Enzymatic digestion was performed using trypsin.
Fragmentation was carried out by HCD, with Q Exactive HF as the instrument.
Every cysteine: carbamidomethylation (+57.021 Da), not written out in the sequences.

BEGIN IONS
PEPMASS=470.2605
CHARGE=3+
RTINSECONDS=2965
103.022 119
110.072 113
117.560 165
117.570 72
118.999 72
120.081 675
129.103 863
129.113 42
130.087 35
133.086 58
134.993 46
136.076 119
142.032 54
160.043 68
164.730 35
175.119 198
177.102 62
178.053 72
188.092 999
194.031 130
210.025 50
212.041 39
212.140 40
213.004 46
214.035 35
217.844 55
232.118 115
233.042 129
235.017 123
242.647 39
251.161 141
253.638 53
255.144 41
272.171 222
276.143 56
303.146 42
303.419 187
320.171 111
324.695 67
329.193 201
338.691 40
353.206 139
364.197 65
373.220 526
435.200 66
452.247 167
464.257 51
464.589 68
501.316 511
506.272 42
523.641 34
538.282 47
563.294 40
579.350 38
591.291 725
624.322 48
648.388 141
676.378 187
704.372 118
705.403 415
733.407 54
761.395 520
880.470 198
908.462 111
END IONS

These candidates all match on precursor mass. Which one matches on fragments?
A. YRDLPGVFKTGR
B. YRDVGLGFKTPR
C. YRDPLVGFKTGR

B: YRDVGLGFKTPR.

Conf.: very high
Interpreted peaks: 175.12 is y1, 272.17 is y2, 373.22 is y3, 501.32 is y4, 251.16 is y4++, 648.39 is y5, 324.70 is y5++, 705.40 is y6, 353.21 is y6++, 320.17 is b2, 435.20 is b3, 591.29 is b5, 704.37 is b6, 761.40 is b7, 908.46 is b8, 255.14 is y2-NH3, 242.65 is y4-NH3++, 303.15 is b2-NH3, 563.29 is a5, 676.38 is a6, 880.47 is a8, 464.26 is p-H2O+++, 464.59 is p-NH3+++, 120.08 is imm. F, 129.11 is imm. R, 136.08 is imm. Y